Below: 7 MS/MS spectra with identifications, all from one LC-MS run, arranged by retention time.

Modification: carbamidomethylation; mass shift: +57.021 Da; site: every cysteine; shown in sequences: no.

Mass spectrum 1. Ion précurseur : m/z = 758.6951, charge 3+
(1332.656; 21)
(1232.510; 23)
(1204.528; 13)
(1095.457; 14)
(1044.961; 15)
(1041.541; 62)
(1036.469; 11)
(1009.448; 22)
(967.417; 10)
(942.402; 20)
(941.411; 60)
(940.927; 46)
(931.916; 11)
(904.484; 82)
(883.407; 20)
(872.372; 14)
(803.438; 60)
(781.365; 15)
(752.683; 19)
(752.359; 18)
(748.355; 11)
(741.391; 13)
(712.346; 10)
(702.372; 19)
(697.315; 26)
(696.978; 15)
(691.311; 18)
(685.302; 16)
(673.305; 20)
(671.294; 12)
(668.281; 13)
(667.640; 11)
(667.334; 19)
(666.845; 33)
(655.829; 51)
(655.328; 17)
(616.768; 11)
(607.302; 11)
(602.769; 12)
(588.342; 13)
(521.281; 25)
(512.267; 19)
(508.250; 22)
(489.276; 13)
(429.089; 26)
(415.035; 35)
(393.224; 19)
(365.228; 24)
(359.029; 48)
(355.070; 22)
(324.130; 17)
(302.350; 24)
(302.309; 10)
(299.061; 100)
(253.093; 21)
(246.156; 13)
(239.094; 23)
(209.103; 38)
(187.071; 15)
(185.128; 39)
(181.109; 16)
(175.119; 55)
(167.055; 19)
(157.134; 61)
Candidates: {"AIAHDCLCPGHHTTNVSNIR with an M+1 precursor": "secure, 99%"}
Neutral mass: 2273.063 Da (M+1 peak)
Identified fragments:
(1332.656; 21) = y12
(1232.510; 23) = b11
(1204.528; 13) = a11
(1095.457; 14) = b10
(1044.961; 15) = y18++
(1041.541; 62) = y9
(1036.469; 11) = y18-NH3++
(1009.448; 22) = y17++
(967.417; 10) = unknown
(942.402; 20) = unknown
(941.411; 60) = b8
(940.927; 46) = y16++
(931.916; 11) = y16-H2O++
(904.484; 82) = y8
(883.407; 20) = y15++
(872.372; 14) = unknown
(803.438; 60) = y7
(781.365; 15) = b7
(752.683; 19) = parent-NH3+++
(752.359; 18) = parent-H2O+++
(748.355; 11) = unknown
(741.391; 13) = unknown
(712.346; 10) = unknown
(702.372; 19) = unknown
(697.315; 26) = unknown
(696.978; 15) = unknown
(691.311; 18) = unknown
(685.302; 16) = b12++
(673.305; 20) = y17+++
(671.294; 12) = unknown
(668.281; 13) = b6
(667.640; 11) = unknown
(667.334; 19) = unknown
(666.845; 33) = y12++
(655.829; 51) = unknown
(655.328; 17) = unknown
(616.768; 11) = b11++
(607.302; 11) = unknown
(602.769; 12) = unknown
(588.342; 13) = y5
(521.281; 25) = y9++
(512.267; 19) = y9-H2O++
(508.250; 22) = b5
(489.276; 13) = y4
(429.089; 26) = unknown
(415.035; 35) = unknown
(393.224; 19) = b4
(365.228; 24) = a4
(359.029; 48) = unknown
(355.070; 22) = unknown
(324.130; 17) = int. AHD
(302.350; 24) = unknown
(302.309; 10) = unknown
(299.061; 100) = unknown
(253.093; 21) = int. HD
(246.156; 13) = unknown
(239.094; 23) = unknown
(209.103; 38) = int. AH
(187.071; 15) = unknown
(185.128; 39) = b2
(181.109; 16) = int. AH-CO
(175.119; 55) = y1
(167.055; 19) = unknown
(157.134; 61) = a2

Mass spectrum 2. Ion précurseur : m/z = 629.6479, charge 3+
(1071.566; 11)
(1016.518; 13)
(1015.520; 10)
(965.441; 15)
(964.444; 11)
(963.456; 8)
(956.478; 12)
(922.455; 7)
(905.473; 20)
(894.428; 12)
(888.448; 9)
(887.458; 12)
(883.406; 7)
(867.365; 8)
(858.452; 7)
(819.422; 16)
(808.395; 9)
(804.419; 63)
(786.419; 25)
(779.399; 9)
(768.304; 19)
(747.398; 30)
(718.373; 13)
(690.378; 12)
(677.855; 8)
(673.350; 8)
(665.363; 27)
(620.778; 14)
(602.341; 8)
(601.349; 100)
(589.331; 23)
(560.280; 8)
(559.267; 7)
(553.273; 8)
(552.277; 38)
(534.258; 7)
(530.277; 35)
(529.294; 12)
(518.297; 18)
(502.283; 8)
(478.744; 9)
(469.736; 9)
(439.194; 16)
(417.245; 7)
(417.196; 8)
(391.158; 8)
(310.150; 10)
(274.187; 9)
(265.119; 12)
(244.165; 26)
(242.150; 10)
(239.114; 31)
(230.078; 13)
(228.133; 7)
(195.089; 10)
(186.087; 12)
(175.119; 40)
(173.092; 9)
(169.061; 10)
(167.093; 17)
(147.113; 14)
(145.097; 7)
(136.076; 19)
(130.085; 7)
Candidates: {"THAELLNDSTGGTATIER with an M+1 precursor": "secure, 99%"}
Neutral mass: 1885.922 Da (M+1 peak)
Identified fragments:
(1071.566; 11) = unknown
(1016.518; 13) = unknown
(1015.520; 10) = unknown
(965.441; 15) = b9-NH3 M+1
(964.444; 11) = b9-NH3
(963.456; 8) = b9-H2O
(956.478; 12) = unknown
(922.455; 7) = unknown
(905.473; 20) = y9
(894.428; 12) = b8
(888.448; 9) = y9-NH3
(887.458; 12) = y9-H2O
(883.406; 7) = unknown
(867.365; 8) = unknown
(858.452; 7) = unknown
(819.422; 16) = unknown
(808.395; 9) = unknown
(804.419; 63) = y8
(786.419; 25) = y8-H2O
(779.399; 9) = b7
(768.304; 19) = unknown
(747.398; 30) = y7
(718.373; 13) = unknown
(690.378; 12) = y6
(677.855; 8) = unknown
(673.350; 8) = y6-NH3
(665.363; 27) = b6
(620.778; 14) = unknown
(602.341; 8) = unknown
(601.349; 100) = unknown
(589.331; 23) = y5
(560.280; 8) = unknown
(559.267; 7) = unknown
(553.273; 8) = unknown
(552.277; 38) = b5
(534.258; 7) = unknown
(530.277; 35) = unknown
(529.294; 12) = unknown
(518.297; 18) = y4
(502.283; 8) = unknown
(478.744; 9) = unknown
(469.736; 9) = unknown
(439.194; 16) = b4
(417.245; 7) = y3
(417.196; 8) = unknown
(391.158; 8) = unknown
(310.150; 10) = b3
(274.187; 9) = unknown
(265.119; 12) = unknown
(244.165; 26) = unknown
(242.150; 10) = unknown
(239.114; 31) = b2
(230.078; 13) = int. ND
(228.133; 7) = int. LN
(195.089; 10) = unknown
(186.087; 12) = unknown
(175.119; 40) = y1
(173.092; 9) = int. TA
(169.061; 10) = unknown
(167.093; 17) = unknown
(147.113; 14) = unknown
(145.097; 7) = int. TA-CO
(136.076; 19) = unknown
(130.085; 7) = unknown

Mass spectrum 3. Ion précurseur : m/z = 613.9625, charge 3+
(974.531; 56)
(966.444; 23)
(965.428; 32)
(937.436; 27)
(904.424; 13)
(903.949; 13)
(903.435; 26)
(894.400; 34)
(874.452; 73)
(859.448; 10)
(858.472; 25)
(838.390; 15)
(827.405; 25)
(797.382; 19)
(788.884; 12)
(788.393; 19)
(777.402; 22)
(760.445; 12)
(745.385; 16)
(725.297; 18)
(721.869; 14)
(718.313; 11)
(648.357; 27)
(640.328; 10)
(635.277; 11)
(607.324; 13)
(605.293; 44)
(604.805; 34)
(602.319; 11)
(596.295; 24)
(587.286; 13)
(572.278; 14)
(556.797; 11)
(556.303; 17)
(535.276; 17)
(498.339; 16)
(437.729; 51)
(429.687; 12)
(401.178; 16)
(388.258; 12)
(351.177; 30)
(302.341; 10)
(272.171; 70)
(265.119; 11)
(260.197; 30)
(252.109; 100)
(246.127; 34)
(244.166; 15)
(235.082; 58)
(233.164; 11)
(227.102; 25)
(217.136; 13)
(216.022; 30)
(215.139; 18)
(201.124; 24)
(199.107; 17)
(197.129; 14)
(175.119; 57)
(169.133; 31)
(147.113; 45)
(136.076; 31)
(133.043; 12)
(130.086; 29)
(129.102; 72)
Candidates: {"ERDSFTTGAPELSETAK with an M+1 precursor": "secure, 99%"}
Neutral mass: 1838.866 Da (M+1 peak)
Identified fragments:
(974.531; 56) = unknown
(966.444; 23) = unknown
(965.428; 32) = b9
(937.436; 27) = a9
(904.424; 13) = unknown
(903.949; 13) = unknown
(903.435; 26) = unknown
(894.400; 34) = b8
(874.452; 73) = y8
(859.448; 10) = unknown
(858.472; 25) = unknown
(838.390; 15) = unknown
(827.405; 25) = unknown
(797.382; 19) = unknown
(788.884; 12) = unknown
(788.393; 19) = unknown
(777.402; 22) = y7
(760.445; 12) = unknown
(745.385; 16) = unknown
(725.297; 18) = unknown
(721.869; 14) = unknown
(718.313; 11) = b6-H2O
(648.357; 27) = y6
(640.328; 10) = unknown
(635.277; 11) = b5
(607.324; 13) = unknown
(605.293; 44) = unknown
(604.805; 34) = unknown
(602.319; 11) = unknown
(596.295; 24) = unknown
(587.286; 13) = unknown
(572.278; 14) = unknown
(556.797; 11) = unknown
(556.303; 17) = unknown
(535.276; 17) = y5
(498.339; 16) = unknown
(437.729; 51) = y8++
(429.687; 12) = unknown
(401.178; 16) = b3
(388.258; 12) = unknown
(351.177; 30) = unknown
(302.341; 10) = unknown
(272.171; 70) = unknown
(265.119; 11) = unknown
(260.197; 30) = unknown
(252.109; 100) = unknown
(246.127; 34) = unknown
(244.166; 15) = unknown
(235.082; 58) = unknown
(233.164; 11) = unknown
(227.102; 25) = unknown
(217.136; 13) = unknown
(216.022; 30) = unknown
(215.139; 18) = unknown
(201.124; 24) = y2-NH3
(199.107; 17) = unknown
(197.129; 14) = unknown
(175.119; 57) = unknown
(169.133; 31) = unknown
(147.113; 45) = y1
(136.076; 31) = unknown
(133.043; 12) = unknown
(130.086; 29) = y1-NH3
(129.102; 72) = y1-H2O

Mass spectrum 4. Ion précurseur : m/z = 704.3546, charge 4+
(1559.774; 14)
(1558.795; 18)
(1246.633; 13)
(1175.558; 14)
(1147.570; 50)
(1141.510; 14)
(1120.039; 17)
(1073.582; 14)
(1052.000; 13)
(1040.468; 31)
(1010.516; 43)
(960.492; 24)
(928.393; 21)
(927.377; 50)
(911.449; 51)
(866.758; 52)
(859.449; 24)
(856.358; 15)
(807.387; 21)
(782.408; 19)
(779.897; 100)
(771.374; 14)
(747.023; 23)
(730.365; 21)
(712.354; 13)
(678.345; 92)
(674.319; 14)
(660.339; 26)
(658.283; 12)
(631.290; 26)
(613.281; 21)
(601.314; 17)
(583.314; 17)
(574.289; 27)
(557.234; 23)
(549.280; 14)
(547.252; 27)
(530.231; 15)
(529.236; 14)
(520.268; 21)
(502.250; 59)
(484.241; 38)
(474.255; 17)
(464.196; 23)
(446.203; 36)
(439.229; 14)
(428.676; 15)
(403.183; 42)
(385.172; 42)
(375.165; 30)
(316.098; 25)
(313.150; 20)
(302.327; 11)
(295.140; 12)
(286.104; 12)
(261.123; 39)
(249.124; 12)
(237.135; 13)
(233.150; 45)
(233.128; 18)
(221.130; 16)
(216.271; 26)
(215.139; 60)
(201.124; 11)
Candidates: {"LTPYVHDDEALPSQVHVETIETYR with an M+2 precursor": "probable, 90%"}
Neutral mass: 2813.389 Da (M+2 peak)
Identified fragments:
(1559.774; 14) = unknown
(1558.795; 18) = y13
(1246.633; 13) = y10
(1175.558; 14) = unknown
(1147.570; 50) = y9
(1141.510; 14) = b10
(1120.039; 17) = y19++
(1073.582; 14) = unknown
(1052.000; 13) = unknown
(1040.468; 31) = unknown
(1010.516; 43) = y8
(960.492; 24) = unknown
(928.393; 21) = unknown
(927.377; 50) = unknown
(911.449; 51) = y7
(866.758; 52) = y22+++
(859.449; 24) = unknown
(856.358; 15) = unknown
(807.387; 21) = unknown
(782.408; 19) = y6
(779.897; 100) = y13++
(771.374; 14) = y13-NH3++
(747.023; 23) = y19+++
(730.365; 21) = unknown
(712.354; 13) = unknown
(678.345; 92) = unknown
(674.319; 14) = unknown
(660.339; 26) = unknown
(658.283; 12) = unknown
(631.290; 26) = unknown
(613.281; 21) = unknown
(601.314; 17) = unknown
(583.314; 17) = unknown
(574.289; 27) = y9++
(557.234; 23) = unknown
(549.280; 14) = int. PSQVH
(547.252; 27) = unknown
(530.231; 15) = unknown
(529.236; 14) = unknown
(520.268; 21) = y13+++
(502.250; 59) = unknown
(484.241; 38) = unknown
(474.255; 17) = unknown
(464.196; 23) = unknown
(446.203; 36) = unknown
(439.229; 14) = y3
(428.676; 15) = unknown
(403.183; 42) = unknown
(385.172; 42) = unknown
(375.165; 30) = unknown
(316.098; 25) = unknown
(313.150; 20) = int. PSQ
(302.327; 11) = unknown
(295.140; 12) = int. PSQ-H2O
(286.104; 12) = unknown
(261.123; 39) = unknown
(249.124; 12) = unknown
(237.135; 13) = unknown
(233.150; 45) = unknown
(233.128; 18) = unknown
(221.130; 16) = unknown
(216.271; 26) = unknown
(215.139; 60) = b2
(201.124; 11) = unknown

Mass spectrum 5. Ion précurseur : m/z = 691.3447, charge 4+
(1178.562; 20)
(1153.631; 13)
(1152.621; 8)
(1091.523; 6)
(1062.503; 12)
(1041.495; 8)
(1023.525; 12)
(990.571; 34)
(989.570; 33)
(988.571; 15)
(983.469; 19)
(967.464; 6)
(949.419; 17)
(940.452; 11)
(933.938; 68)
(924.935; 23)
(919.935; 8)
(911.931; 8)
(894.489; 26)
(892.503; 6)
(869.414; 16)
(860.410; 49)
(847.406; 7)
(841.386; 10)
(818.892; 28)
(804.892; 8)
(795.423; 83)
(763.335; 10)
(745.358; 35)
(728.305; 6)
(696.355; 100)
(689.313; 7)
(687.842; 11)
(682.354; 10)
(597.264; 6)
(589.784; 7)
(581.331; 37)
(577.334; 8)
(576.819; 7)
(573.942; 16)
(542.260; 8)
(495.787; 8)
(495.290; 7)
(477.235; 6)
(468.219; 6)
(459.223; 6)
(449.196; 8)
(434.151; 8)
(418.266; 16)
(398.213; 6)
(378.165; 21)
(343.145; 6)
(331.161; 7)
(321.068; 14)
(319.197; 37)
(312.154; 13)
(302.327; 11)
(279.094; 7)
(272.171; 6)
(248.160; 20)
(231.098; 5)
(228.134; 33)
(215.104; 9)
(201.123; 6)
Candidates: {"KSDHEMLVTHPVDFTEVVDYVATK with an M+2 precursor": "secure, 99%"}
Neutral mass: 2761.350 Da (M+2 peak)
Identified fragments:
(1178.562; 20) = b10
(1153.631; 13) = unknown
(1152.621; 8) = unknown
(1091.523; 6) = unknown
(1062.503; 12) = unknown
(1041.495; 8) = b9
(1023.525; 12) = y9
(990.571; 34) = unknown
(989.570; 33) = unknown
(988.571; 15) = unknown
(983.469; 19) = b17++
(967.464; 6) = unknown
(949.419; 17) = unknown
(940.452; 11) = b8
(933.938; 68) = b16++
(924.935; 23) = b16-H2O++
(919.935; 8) = unknown
(911.931; 8) = unknown
(894.489; 26) = y8
(892.503; 6) = unknown
(869.414; 16) = b15++
(860.410; 49) = b15-H2O++
(847.406; 7) = unknown
(841.386; 10) = b7
(818.892; 28) = b14++
(804.892; 8) = unknown
(795.423; 83) = y7
(763.335; 10) = unknown
(745.358; 35) = b13++
(728.305; 6) = b6
(696.355; 100) = y6
(689.313; 7) = int. PVDFTE
(687.842; 11) = b12++
(682.354; 10) = unknown
(597.264; 6) = b5
(589.784; 7) = b10++
(581.331; 37) = y5
(577.334; 8) = unknown
(576.819; 7) = unknown
(573.942; 16) = unknown
(542.260; 8) = unknown
(495.787; 8) = unknown
(495.290; 7) = unknown
(477.235; 6) = int. FTEV
(468.219; 6) = b4
(459.223; 6) = int. PVDF
(449.196; 8) = unknown
(434.151; 8) = unknown
(418.266; 16) = y4
(398.213; 6) = y7++
(378.165; 21) = int. FTE
(343.145; 6) = unknown
(331.161; 7) = b3
(321.068; 14) = unknown
(319.197; 37) = y3
(312.154; 13) = int. PVD
(302.327; 11) = unknown
(279.094; 7) = unknown
(272.171; 6) = unknown
(248.160; 20) = y2
(231.098; 5) = int. TE
(228.134; 33) = unknown
(215.104; 9) = int. VD
(201.123; 6) = y4-NH3++

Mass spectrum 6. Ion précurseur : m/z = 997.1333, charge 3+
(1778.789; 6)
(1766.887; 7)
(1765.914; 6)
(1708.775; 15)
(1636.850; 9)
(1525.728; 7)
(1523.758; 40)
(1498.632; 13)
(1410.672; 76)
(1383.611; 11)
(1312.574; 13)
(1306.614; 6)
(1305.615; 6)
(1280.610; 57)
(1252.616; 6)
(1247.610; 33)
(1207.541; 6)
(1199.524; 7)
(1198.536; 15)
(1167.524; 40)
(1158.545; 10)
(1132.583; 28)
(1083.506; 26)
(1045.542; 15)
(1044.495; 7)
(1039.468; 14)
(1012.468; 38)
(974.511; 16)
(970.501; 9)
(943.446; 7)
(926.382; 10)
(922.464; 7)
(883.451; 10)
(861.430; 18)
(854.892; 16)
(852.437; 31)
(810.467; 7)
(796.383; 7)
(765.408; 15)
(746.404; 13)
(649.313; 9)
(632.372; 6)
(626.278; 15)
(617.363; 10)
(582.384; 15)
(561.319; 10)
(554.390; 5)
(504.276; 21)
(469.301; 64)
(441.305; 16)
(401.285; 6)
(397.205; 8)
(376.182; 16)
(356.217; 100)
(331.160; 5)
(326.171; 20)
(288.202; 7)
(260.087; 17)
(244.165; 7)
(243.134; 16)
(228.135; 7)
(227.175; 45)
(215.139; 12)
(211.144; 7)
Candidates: {"SGDVAETEHIQIPLDANDACSGFCLIR with an M+1 precursor": "secure, 99%"}
Neutral mass: 2988.378 Da (M+1 peak)
Identified fragments:
(1778.789; 6) = unknown
(1766.887; 7) = unknown
(1765.914; 6) = unknown
(1708.775; 15) = y15
(1636.850; 9) = unknown
(1525.728; 7) = unknown
(1523.758; 40) = unknown
(1498.632; 13) = y13
(1410.672; 76) = unknown
(1383.611; 11) = y12
(1312.574; 13) = y11
(1306.614; 6) = y23-H2O++
(1305.615; 6) = unknown
(1280.610; 57) = b12
(1252.616; 6) = a12
(1247.610; 33) = unknown
(1207.541; 6) = unknown
(1199.524; 7) = unknown
(1198.536; 15) = y10
(1167.524; 40) = b11
(1158.545; 10) = unknown
(1132.583; 28) = unknown
(1083.506; 26) = y9
(1045.542; 15) = unknown
(1044.495; 7) = unknown
(1039.468; 14) = b10
(1012.468; 38) = y8
(974.511; 16) = unknown
(970.501; 9) = unknown
(943.446; 7) = unknown
(926.382; 10) = b9
(922.464; 7) = unknown
(883.451; 10) = unknown
(861.430; 18) = unknown
(854.892; 16) = y15++
(852.437; 31) = y7
(810.467; 7) = unknown
(796.383; 7) = unknown
(765.408; 15) = y6
(746.404; 13) = unknown
(649.313; 9) = unknown
(632.372; 6) = unknown
(626.278; 15) = int. PLDAND
(617.363; 10) = unknown
(582.384; 15) = unknown
(561.319; 10) = y4
(554.390; 5) = unknown
(504.276; 21) = unknown
(469.301; 64) = unknown
(441.305; 16) = unknown
(401.285; 6) = y3
(397.205; 8) = int. PLDA
(376.182; 16) = unknown
(356.217; 100) = unknown
(331.160; 5) = unknown
(326.171; 20) = int. PLD
(288.202; 7) = y2
(260.087; 17) = b3
(244.165; 7) = unknown
(243.134; 16) = unknown
(228.135; 7) = unknown
(227.175; 45) = unknown
(215.139; 12) = unknown
(211.144; 7) = unknown

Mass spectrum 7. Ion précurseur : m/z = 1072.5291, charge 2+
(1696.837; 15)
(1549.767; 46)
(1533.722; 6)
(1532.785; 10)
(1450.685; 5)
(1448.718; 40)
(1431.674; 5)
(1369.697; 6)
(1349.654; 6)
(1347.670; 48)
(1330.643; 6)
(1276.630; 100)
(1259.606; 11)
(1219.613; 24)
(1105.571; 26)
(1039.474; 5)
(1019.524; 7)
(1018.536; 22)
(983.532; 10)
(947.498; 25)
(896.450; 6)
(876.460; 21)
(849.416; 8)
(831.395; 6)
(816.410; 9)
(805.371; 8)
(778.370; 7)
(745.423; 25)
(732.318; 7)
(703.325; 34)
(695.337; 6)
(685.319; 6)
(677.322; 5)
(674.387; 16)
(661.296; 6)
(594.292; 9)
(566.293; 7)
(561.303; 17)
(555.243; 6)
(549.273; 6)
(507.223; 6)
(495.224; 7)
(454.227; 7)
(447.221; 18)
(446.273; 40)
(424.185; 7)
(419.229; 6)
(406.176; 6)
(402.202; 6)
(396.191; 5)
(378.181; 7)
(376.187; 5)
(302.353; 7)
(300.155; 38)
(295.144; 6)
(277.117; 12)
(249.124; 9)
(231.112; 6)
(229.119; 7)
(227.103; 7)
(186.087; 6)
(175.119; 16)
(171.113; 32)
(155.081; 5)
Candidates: {"AVEFFTTAGNSAAMALDSALR with an M+1 precursor": "secure, 99%"}
Neutral mass: 2143.044 Da (M+1 peak)
Identified fragments:
(1696.837; 15) = y17
(1549.767; 46) = y16
(1533.722; 6) = unknown
(1532.785; 10) = unknown
(1450.685; 5) = unknown
(1448.718; 40) = y15
(1431.674; 5) = unknown
(1369.697; 6) = unknown
(1349.654; 6) = unknown
(1347.670; 48) = y14
(1330.643; 6) = y14-NH3
(1276.630; 100) = y13
(1259.606; 11) = y13-NH3
(1219.613; 24) = y12
(1105.571; 26) = y11
(1039.474; 5) = unknown
(1019.524; 7) = unknown
(1018.536; 22) = y10
(983.532; 10) = unknown
(947.498; 25) = y9
(896.450; 6) = unknown
(876.460; 21) = y8
(849.416; 8) = b8-H2O
(831.395; 6) = unknown
(816.410; 9) = unknown
(805.371; 8) = unknown
(778.370; 7) = b7-H2O
(745.423; 25) = y7
(732.318; 7) = unknown
(703.325; 34) = unknown
(695.337; 6) = b6
(685.319; 6) = unknown
(677.322; 5) = unknown
(674.387; 16) = y6
(661.296; 6) = unknown
(594.292; 9) = b5
(566.293; 7) = unknown
(561.303; 17) = y5
(555.243; 6) = unknown
(549.273; 6) = unknown
(507.223; 6) = unknown
(495.224; 7) = unknown
(454.227; 7) = unknown
(447.221; 18) = b4
(446.273; 40) = y4
(424.185; 7) = int. EFF
(419.229; 6) = a4
(406.176; 6) = int. EFF-H2O
(402.202; 6) = unknown
(396.191; 5) = int. FFT
(378.181; 7) = int. FFT-H2O
(376.187; 5) = int. VEF
(302.353; 7) = unknown
(300.155; 38) = b3
(295.144; 6) = int. FF
(277.117; 12) = int. EF
(249.124; 9) = int. FT
(231.112; 6) = int. FT-H2O
(229.119; 7) = int. VE
(227.103; 7) = unknown
(186.087; 6) = unknown
(175.119; 16) = y1
(171.113; 32) = b2
(155.081; 5) = unknown

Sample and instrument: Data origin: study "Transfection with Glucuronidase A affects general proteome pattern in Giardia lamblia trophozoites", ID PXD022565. Species: Giardia duodenalis assemblage B. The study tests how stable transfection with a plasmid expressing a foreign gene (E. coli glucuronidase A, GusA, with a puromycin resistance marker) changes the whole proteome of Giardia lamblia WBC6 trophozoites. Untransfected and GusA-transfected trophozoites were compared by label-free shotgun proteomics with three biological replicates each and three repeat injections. Conditions of this sample: strain: WBC6; material: trophozoites; genotype: wild type (untransfected); medium: modified TYI-S-33. Enzymatic digestion was performed using trypsin. The measurements used Q Exactive HF as the mass spectrometer and HCD for fragmentation.